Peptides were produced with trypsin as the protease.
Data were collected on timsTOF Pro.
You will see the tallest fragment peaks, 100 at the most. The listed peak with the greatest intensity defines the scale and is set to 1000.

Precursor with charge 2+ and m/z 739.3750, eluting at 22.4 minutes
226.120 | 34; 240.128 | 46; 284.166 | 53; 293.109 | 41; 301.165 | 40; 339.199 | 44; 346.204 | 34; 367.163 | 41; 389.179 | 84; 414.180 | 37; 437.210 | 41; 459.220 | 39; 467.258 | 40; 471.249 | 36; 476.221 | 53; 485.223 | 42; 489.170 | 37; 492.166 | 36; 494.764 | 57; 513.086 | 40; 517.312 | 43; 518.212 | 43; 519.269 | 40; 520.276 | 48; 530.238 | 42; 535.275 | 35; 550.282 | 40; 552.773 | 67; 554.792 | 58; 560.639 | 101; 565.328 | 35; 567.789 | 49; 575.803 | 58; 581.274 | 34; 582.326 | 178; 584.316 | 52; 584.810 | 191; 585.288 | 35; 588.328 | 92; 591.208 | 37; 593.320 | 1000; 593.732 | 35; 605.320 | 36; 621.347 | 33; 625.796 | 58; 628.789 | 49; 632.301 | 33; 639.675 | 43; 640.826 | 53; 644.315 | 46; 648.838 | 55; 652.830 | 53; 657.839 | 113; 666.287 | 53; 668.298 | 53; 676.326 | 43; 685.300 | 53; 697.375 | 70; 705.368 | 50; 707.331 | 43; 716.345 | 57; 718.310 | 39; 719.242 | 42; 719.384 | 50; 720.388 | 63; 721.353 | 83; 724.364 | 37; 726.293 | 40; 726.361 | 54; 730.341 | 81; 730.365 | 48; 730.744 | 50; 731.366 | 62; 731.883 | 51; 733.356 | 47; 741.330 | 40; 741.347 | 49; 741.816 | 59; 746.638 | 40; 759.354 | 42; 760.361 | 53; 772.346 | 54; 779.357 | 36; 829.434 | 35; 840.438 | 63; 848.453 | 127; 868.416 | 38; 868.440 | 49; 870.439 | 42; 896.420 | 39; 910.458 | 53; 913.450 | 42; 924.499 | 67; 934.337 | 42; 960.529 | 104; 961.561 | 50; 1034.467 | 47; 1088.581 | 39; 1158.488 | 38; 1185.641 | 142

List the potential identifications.
YEPQLQHHVAQK
Probability correct: 0.99

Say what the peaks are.
293.109 = b2; 339.199 = int(PQL); 346.204 = y3; 467.258 = int(PQLQ); 518.212 = b4; 582.326 = y5; 584.810 = y10-NH3++; 593.320 = y10++; 648.838 = y11-H2O++; 657.839 = y11++; 719.384 = y6; 730.365 = precursor-H2O++; 731.366 = a6; 741.347 = b6-H2O; 759.354 = b6; 868.416 = a7; 896.420 = b7; 960.529 = y8; 1088.581 = y9; 1185.641 = y10

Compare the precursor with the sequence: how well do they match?
Compared with the calculated m/z (739.3810), the error amounts to -8.1 ppm.

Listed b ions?
b2, b4, b6 and b7.